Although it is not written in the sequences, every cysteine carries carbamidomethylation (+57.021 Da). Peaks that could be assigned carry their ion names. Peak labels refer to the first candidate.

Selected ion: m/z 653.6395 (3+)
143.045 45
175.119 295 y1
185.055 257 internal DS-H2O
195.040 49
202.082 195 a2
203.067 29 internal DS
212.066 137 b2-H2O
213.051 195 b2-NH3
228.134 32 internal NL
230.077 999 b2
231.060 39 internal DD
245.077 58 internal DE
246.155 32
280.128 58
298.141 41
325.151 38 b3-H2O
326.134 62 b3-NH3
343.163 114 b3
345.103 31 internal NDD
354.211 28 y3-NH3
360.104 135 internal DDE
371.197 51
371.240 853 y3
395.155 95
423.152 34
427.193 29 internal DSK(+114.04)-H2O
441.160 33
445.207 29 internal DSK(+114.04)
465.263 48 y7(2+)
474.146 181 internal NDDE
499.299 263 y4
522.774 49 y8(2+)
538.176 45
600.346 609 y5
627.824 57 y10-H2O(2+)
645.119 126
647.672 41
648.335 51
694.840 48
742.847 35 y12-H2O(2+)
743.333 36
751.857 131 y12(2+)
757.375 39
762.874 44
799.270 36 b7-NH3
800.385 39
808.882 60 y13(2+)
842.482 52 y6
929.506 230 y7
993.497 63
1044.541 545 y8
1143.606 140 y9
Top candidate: DNLNDDEVDSK(+114.04)TQPVR
How sure: 99%
Next best: none
Modified residues: a diglycine remnant of ubiquitin on K11
Calculated mass: 1957.8977 Da
Matched intensity: 86%
Bond coverage: 11 of 15
Organism: Mus musculus
Neutral mass: 1957.897 Da

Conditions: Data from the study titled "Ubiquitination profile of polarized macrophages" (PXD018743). The origin of the sample is Mus musculus. Recorded for this sample: material: macrophages; treatment: lipopolysaccharide; extract: K-ε-GG ubiquitin remnant peptide enrichment. The peptides result from digestion with trypsin. How were the spectra acquired? On Q Exactive, using HCD.